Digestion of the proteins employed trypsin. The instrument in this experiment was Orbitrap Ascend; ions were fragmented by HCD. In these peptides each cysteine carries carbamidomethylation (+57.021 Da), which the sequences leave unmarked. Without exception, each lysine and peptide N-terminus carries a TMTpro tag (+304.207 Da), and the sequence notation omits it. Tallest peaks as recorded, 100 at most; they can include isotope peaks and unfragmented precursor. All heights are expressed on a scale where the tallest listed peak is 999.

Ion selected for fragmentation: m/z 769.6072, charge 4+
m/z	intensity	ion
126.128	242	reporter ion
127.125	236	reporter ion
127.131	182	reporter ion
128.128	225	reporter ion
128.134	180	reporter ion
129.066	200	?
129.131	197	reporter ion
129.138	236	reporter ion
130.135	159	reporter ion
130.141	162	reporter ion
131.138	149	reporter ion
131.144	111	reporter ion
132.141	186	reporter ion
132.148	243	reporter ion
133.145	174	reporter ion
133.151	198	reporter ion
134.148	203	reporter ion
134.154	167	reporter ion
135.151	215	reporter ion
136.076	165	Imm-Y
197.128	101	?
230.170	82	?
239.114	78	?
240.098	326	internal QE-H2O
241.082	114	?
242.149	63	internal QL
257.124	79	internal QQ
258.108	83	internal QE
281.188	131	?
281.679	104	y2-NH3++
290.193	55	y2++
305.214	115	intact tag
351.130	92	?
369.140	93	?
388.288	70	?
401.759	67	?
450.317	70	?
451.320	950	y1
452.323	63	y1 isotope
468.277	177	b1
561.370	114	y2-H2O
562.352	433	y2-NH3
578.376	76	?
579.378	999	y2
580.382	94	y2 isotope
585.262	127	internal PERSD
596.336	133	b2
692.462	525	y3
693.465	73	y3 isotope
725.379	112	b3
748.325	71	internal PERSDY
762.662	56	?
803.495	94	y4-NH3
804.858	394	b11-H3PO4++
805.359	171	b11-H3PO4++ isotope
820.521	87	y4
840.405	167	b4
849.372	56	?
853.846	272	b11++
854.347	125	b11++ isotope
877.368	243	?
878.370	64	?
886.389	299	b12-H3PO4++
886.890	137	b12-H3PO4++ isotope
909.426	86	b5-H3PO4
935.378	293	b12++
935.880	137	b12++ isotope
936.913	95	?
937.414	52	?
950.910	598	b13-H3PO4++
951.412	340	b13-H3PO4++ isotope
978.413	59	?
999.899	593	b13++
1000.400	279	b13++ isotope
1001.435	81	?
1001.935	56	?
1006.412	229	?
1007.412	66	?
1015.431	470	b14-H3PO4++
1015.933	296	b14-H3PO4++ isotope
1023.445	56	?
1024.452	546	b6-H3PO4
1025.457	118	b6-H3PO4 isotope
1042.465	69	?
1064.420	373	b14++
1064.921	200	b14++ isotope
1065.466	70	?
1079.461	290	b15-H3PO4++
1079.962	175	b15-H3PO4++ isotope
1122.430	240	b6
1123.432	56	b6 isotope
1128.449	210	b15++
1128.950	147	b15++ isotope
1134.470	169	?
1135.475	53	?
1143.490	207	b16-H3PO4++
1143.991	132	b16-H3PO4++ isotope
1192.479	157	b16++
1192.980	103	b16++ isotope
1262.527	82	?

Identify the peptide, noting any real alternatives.
YQEDS(ph)DPERSDYEEQQLQK (confident)

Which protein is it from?
RNA demethylase ALKBH5 (ALKBH5, Q6P6C2), residues 60 to 78.

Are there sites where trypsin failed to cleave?
1, on the C-terminal side of R9.